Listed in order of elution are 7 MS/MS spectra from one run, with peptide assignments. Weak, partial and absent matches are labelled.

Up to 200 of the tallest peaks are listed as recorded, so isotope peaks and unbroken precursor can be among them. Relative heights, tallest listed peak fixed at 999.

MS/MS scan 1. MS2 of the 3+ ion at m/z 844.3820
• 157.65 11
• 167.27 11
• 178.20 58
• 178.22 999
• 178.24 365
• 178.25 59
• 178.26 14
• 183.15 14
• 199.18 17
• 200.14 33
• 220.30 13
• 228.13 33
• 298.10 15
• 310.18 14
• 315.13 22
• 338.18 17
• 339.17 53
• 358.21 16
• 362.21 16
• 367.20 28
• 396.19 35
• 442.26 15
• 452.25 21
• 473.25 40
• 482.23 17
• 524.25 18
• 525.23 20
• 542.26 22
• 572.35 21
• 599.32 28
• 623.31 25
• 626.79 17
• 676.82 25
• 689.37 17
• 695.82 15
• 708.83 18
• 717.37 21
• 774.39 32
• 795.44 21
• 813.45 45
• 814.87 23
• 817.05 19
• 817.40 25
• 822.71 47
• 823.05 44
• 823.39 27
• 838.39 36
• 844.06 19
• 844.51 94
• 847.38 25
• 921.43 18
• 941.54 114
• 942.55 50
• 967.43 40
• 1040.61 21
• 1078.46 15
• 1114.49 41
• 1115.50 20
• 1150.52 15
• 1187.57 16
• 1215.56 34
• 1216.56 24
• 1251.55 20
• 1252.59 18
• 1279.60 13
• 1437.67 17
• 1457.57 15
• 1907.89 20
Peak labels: 310.18 -> y(2); 367.20 -> y(3); 482.23 -> y(4); 838.39 -> y(7); 967.43 -> y(8); 1114.49 -> y(9); 1251.55 -> y(10); 473.25 -> b(4); 717.37 -> b(6); 774.39 -> b(7); 921.43 -> b(8); 1150.52 -> b(11); 1279.60 -> b(12); 708.83 -> b(13)++; 689.37 -> a(6); 822.71 -> parent-CH4SO+++; 823.05 -> parent-CH4SO+++ 13C; 823.39 -> parent-CH4SO+++ 13C2; 1115.50 -> y(9) 13C
Candidate sequences: {"RTSQPFGM[+15.9949]TAGEHFELNEDGYK at M+1": 0.90}
Elemental formula: C109H160N30O38S
Residues the ladder does not order: R1-Q4, P5-F6, T9-G11, L16-E18, Y21-K22

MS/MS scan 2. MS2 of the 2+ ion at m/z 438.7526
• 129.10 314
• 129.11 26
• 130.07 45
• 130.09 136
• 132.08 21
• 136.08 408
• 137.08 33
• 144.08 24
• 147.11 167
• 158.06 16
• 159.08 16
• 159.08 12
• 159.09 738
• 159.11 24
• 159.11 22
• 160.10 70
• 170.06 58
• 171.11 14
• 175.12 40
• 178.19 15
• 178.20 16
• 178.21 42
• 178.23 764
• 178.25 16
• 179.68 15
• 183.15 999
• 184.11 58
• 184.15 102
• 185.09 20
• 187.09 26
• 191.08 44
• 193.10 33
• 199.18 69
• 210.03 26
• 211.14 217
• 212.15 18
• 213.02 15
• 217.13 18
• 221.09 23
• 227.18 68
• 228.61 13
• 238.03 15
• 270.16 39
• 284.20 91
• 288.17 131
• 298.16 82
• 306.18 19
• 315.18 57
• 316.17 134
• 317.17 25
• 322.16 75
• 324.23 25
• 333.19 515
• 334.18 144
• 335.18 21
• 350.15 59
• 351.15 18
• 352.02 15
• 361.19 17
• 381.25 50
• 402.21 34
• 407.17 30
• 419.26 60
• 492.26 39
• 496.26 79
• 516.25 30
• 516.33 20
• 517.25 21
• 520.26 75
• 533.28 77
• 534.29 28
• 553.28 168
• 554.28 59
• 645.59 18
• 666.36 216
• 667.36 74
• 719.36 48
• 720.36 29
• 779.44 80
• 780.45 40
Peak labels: 147.11 -> y(1); 333.19 -> y(2); 496.26 -> y(3); 553.28 -> y(4); 666.36 -> y(5); 779.44 -> y(6); 211.14 -> b(2); 324.23 -> b(3); 381.25 -> b(4); 129.10 -> y(1)-H2O; 130.09 -> y(1)-NH3; 315.18 -> y(2)-H2O; 316.17 -> y(2)-NH3; 183.15 -> a(2); 171.11 -> int. LG; 193.10 -> int. GY-CO; 199.18 -> int. IL-CO; 221.09 -> int. GY; 227.18 -> int. IL; 284.20 -> int. ILG; 322.16 -> int. YW-CO; 350.15 -> int. YW; 407.17 -> int. GYW; 520.26 -> int. LGYW; 136.08 -> imm. Y; 159.09 -> imm. W; 137.08 -> imm. Y 13C; 160.10 -> imm. W 13C; 184.15 -> a(2) 13C; 212.15 -> b(2) 13C; 317.17 -> y(2)-NH3 13C; 351.15 -> int. YW 13C; 554.28 -> y(4) 13C; 667.36 -> y(5) 13C; 780.45 -> y(6) 13C
Candidate sequences: {"PILGYWK": 0.99}
Elemental formula: C45H65N9O9
Protein's organism: Schistosoma japonicum
Residues the ladder does not order: none

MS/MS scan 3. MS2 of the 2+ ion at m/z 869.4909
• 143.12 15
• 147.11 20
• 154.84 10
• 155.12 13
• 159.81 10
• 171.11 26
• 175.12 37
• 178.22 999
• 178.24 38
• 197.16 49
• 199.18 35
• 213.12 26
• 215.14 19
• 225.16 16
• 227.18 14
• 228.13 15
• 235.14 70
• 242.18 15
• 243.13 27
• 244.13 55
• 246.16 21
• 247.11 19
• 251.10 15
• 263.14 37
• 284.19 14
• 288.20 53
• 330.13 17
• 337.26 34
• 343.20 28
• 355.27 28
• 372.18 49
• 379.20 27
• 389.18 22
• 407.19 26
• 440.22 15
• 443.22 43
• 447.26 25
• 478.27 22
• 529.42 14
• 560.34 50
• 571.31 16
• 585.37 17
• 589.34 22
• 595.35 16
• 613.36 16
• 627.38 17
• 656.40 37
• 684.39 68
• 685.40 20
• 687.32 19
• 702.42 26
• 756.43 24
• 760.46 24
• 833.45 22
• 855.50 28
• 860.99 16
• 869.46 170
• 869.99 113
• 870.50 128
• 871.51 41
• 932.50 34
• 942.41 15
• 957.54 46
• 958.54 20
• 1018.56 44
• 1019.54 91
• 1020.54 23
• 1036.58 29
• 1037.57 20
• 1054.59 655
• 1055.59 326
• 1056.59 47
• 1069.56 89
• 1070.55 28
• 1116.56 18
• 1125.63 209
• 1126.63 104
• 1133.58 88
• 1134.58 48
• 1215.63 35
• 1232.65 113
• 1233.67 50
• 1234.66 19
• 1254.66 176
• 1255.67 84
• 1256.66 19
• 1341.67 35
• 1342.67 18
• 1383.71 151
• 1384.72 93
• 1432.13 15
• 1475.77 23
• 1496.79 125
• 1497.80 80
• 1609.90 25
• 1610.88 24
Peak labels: 175.12 -> y(1); 288.20 -> y(2); 589.34 -> y(5); 702.42 -> y(6); 957.54 -> y(9); 1054.59 -> y(10); 1125.63 -> y(11); 1254.66 -> y(12); 1383.71 -> y(13); 1496.79 -> y(14); 1609.90 -> y(15); 242.18 -> b(2); 355.27 -> b(3); 613.36 -> b(5); 684.39 -> b(6); 1036.58 -> b(10); 571.31 -> y(5)-H2O; 756.43 -> y(7)-NH3; 225.16 -> b(2)-NH3; 337.26 -> b(3)-H2O; 595.35 -> b(5)-H2O; 1018.56 -> b(10)-H2O; 1019.54 -> b(10)-NH3; 860.99 -> parent-NH3++; 199.18 -> int. LL-CO; 215.14 -> int. LT; 227.18 -> int. LL; 243.13 -> int. LE; 330.13 -> int. EEA; 372.18 -> int. LEE; 443.22 -> int. LEEA; 685.40 -> b(6) 13C; 958.54 -> y(9) 13C; 1020.54 -> b(10)-NH3 13C; 1037.57 -> b(10) 13C; 1055.59 -> y(10) 13C; 1056.59 -> y(10) 13C2; 1126.63 -> y(11) 13C; 1255.67 -> y(12) 13C; 1384.72 -> y(13) 13C; 1497.80 -> y(14) 13C
Candidate sequences: {"KLLEEAPSPALTAELR": 0.99}
Elemental formula: C77H132N20O25
Residues the ladder does not order: S8-A10, T12-E14

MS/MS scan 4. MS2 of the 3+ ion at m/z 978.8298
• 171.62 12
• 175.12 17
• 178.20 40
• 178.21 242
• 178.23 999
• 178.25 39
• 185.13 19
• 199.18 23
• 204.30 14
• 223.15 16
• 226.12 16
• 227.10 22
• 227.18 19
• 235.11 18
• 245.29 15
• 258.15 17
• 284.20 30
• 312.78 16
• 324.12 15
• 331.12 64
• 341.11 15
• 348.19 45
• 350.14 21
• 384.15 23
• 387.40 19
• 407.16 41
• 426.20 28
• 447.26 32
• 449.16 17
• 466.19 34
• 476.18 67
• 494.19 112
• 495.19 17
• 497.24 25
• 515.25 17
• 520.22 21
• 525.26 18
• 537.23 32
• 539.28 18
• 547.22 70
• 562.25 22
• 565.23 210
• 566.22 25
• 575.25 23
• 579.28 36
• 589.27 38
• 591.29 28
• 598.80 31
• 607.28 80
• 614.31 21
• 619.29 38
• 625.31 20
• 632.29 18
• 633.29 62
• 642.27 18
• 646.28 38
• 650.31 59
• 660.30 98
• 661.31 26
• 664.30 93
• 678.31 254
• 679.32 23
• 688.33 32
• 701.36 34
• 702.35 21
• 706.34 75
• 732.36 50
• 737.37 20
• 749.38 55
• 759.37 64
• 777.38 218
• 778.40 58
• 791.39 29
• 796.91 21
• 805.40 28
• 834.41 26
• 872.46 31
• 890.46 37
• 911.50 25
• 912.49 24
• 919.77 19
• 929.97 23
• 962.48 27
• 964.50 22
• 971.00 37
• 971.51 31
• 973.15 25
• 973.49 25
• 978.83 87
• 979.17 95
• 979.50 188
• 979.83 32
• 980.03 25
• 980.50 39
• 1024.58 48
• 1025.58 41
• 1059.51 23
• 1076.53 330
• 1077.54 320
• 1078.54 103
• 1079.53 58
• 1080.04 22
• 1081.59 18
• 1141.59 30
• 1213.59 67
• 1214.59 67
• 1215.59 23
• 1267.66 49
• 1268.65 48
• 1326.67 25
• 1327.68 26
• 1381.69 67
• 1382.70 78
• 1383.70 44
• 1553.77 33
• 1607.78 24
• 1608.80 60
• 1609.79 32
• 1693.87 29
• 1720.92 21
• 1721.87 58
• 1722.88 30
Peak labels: 175.12 -> y(1); 1076.53 -> y(10); 1213.59 -> y(11); 1326.67 -> y(12); 701.36 -> b(6); 911.50 -> b(8); 1024.58 -> b(9); 1081.59 -> b(10); 1267.66 -> b(12); 1381.69 -> b(13); 1607.78 -> b(15); 1059.51 -> y(10)-NH3; 598.80 -> y(11)-NH3++; 702.35 -> b(6) 13C; 1025.58 -> b(9) 13C; 1077.54 -> y(10) 13C; 1078.54 -> y(10) 13C2; 1079.53 -> y(10) 13C3; 1214.59 -> y(11) 13C; 1215.59 -> y(11) 13C2; 1327.68 -> y(12) 13C; 1382.70 -> b(13) 13C; 1383.70 -> b(13) 13C2; 1608.80 -> b(15) 13C; 1609.79 -> b(15) 13C2
Candidate sequences: {"LRDSQTPLLGGENPELHPSDFTGVTPR at M+1": 0.80, "LRDSQTPLLGGEN[+0.9840]PELHPSDFTGVTPR": 0.10}

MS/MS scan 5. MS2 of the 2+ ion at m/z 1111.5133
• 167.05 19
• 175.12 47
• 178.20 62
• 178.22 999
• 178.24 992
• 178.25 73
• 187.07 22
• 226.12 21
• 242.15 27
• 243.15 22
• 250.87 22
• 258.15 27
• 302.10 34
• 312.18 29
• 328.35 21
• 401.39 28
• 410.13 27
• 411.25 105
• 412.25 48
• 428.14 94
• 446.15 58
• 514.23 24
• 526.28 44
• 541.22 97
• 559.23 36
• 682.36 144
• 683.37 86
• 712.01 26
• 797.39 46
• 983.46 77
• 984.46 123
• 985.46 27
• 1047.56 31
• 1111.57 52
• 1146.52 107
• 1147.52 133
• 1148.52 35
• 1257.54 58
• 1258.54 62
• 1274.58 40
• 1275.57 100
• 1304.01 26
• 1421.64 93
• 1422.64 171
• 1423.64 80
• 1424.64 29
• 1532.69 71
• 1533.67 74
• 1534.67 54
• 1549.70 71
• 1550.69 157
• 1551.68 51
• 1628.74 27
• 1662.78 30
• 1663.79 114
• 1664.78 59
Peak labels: 175.12 -> y(1); 312.18 -> y(2); 411.25 -> y(3); 526.28 -> y(4); 682.36 -> y(6); 797.39 -> y(7); 983.46 -> y(9); 1146.52 -> y(10); 1274.58 -> y(11); 1421.64 -> y(12); 1549.70 -> y(13); 1662.78 -> y(14); 187.07 -> b(2); 302.10 -> b(3); 446.15 -> b(5); 559.23 -> b(6); 1257.54 -> y(11)-NH3; 1532.69 -> y(13)-NH3; 428.14 -> b(5)-H2O; 541.22 -> b(6)-H2O; 258.15 -> int. GSI; 412.25 -> y(3) 13C; 683.37 -> y(6) 13C; 984.46 -> y(9) 13C; 985.46 -> y(9) 13C2; 1147.52 -> y(10) 13C; 1148.52 -> y(10) 13C2; 1258.54 -> y(11)-NH3 13C; 1422.64 -> y(12) 13C; 1423.64 -> y(12) 13C2; 1424.64 -> y(12) 13C3; 1550.69 -> y(13) 13C; 1663.79 -> y(14) 13C
Candidate sequences: {"DADGSIIQFQYGEDGVDVHR at M+1": 0.99}
Elemental formula: C95H141N27O35
Residues the ladder does not order: D1-A2, G4-S5, G12-E13, G15-V16

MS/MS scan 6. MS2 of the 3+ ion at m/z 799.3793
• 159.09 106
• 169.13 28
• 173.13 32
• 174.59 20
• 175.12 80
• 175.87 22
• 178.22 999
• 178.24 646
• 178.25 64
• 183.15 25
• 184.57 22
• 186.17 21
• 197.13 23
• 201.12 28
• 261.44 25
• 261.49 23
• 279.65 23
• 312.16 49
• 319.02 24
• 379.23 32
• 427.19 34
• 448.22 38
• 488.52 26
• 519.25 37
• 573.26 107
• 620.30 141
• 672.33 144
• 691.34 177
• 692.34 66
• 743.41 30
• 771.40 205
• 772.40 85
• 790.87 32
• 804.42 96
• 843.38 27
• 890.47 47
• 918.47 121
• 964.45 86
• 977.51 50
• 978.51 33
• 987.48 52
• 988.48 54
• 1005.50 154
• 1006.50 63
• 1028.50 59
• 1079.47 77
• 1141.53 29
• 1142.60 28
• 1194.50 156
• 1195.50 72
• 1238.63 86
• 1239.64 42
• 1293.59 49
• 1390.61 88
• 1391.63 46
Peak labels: 175.12 -> y(1); 448.22 -> y(4); 519.25 -> y(5); 620.30 -> y(6); 691.34 -> y(7); 804.42 -> y(8); 964.45 -> y(9); 1079.47 -> y(10); 1194.50 -> y(11); 1390.61 -> y(13); 573.26 -> b(5); 672.33 -> b(6); 771.40 -> b(7); 918.47 -> b(8); 1005.50 -> b(9); 987.48 -> b(9)-H2O; 988.48 -> b(9)-NH3; 890.47 -> a(8); 977.51 -> a(9); 169.13 -> int. PV-CO; 197.13 -> int. PV; 312.16 -> int. PVD; 692.34 -> y(7) 13C; 772.40 -> b(7) 13C; 978.51 -> a(9) 13C; 1006.50 -> b(9) 13C; 1195.50 -> y(11) 13C
Candidate sequences: {"ERATDVVFSPVDDC[+57.0215]LATASADR at M+1": 0.99}
Elemental formula: C99H159N29O38S
Residues the ladder does not order: E1-D5, P10-V11, S19-D21

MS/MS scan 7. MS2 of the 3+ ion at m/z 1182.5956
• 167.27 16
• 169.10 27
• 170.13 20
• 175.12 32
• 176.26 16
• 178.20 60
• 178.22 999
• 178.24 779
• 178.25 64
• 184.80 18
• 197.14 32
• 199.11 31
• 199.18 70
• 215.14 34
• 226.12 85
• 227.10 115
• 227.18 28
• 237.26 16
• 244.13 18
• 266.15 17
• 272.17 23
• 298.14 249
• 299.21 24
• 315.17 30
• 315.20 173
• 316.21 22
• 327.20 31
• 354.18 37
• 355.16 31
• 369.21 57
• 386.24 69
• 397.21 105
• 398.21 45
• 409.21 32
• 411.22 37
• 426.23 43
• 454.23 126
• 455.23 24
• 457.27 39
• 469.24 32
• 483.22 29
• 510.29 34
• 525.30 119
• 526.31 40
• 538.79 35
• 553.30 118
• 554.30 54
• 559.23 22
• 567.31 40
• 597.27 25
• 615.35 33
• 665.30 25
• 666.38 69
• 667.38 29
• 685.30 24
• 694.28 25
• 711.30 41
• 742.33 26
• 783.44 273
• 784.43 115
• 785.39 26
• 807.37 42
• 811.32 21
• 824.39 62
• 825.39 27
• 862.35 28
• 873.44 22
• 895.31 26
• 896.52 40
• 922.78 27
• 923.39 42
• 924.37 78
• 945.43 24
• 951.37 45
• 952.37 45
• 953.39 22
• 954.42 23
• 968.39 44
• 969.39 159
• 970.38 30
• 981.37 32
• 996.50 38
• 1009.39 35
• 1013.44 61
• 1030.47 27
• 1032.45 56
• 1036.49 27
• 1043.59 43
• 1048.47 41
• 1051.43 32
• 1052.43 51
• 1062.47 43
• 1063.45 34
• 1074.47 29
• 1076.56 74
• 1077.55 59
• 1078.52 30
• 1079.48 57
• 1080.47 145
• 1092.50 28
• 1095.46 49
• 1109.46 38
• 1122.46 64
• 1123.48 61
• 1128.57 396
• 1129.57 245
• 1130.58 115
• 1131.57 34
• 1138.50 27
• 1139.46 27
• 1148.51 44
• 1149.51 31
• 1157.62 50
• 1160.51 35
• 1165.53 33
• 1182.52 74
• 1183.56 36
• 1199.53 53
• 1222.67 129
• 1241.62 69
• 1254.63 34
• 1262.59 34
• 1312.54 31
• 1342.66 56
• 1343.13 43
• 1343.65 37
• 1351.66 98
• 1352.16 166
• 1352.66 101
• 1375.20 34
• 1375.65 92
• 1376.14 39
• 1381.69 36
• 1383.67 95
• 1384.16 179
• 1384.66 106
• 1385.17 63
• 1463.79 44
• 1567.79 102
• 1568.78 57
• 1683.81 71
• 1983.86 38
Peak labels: 315.20 -> y(3); 386.24 -> y(4); 457.27 -> y(5); 615.35 -> y(7); 783.44 -> y(9); 896.52 -> y(10); 1043.59 -> y(11); 1157.62 -> y(12); 1567.79 -> y(16); 1383.67 -> y(26)++; 1381.69 -> b(25)++; 369.21 -> y(4)-NH3; 1262.59 -> y(24)-NH3++; 1351.66 -> y(26)-CH4SO++; 199.18 -> a(2); 316.21 -> y(3) 13C; 1352.16 -> y(26)-CH4SO++ 13C; 1352.66 -> y(26)-CH4SO++ 13C2; 1384.16 -> y(26)++ 13C; 1384.66 -> y(26)++ 13C2; 1385.17 -> y(26)++ 13C3; 1568.78 -> y(16) 13C
Candidate sequences: {"IIPEAVGVPQQENNIM[+15.9949]IN[+0.9840]GESHNFLPASAAAPAK at M+1": 0.60, "IIPEAVGVPQQEN[+0.9840]NIM[+15.9949]INGESHNFLPASAAAPAK at M+1": 0.10, "IIPEAVGVPQQENN[+0.9840]IM[+15.9949]INGESHNFLPASAAAPAK at M+1": 0.10}

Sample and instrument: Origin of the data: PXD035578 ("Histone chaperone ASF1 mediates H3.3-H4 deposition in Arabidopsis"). The analysed material came from Arabidopsis thaliana. Co-immunoprecipitation of epitope-tagged ASF1 from young inflorescences; urea digestion with Lys-C and trypsin; C18 desalting; 140 min nano-LC gradient on an in-house ReproSil C18 column; Orbitrap Fusion/Lumos MS/MS. The sample: strain: Col-0; method: IP-MS, 140 min gradient, Orbitrap. Cleavage enzyme: trypsin. The technique used to fragment the peptides was HCD.